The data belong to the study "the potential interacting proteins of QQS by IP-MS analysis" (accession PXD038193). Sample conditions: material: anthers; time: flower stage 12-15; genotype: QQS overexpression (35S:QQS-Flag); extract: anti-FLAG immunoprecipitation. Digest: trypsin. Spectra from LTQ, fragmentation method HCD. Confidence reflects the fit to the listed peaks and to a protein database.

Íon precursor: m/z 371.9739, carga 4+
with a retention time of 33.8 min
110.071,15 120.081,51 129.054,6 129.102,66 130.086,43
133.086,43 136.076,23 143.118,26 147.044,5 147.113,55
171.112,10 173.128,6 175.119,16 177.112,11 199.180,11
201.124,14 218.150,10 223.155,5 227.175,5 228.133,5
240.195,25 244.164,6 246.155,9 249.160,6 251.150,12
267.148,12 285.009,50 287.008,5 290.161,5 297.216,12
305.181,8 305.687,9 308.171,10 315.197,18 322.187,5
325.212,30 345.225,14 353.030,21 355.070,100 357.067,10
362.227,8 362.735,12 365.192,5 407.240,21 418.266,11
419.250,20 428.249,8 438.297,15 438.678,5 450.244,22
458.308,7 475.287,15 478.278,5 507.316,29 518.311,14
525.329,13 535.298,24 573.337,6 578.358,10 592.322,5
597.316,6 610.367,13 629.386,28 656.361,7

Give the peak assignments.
{"147.113": "y1 +K", "610.367": "y6", "305.687": "y6²⁺", "362.227": "y7²⁺ +L", "419.250": "y9²⁺ +GG", "251.150": "b2 +HL", "308.171": "b3 +G", "407.240": "b4 +V", "478.278": "b5 +A", "535.298": "b6 +G", "129.102": "y1-H2O", "130.086": "y1-NH3", "290.161": "b3-H2O", "223.155": "a2", "228.133": "int(GVA)", "365.192": "int(GLGH)", "110.071": "H immonium"}

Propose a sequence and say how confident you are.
{"HLGVAGLGGLGHVAVK": "confident"}

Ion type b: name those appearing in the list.
b2, b3, b4, b5 and b6.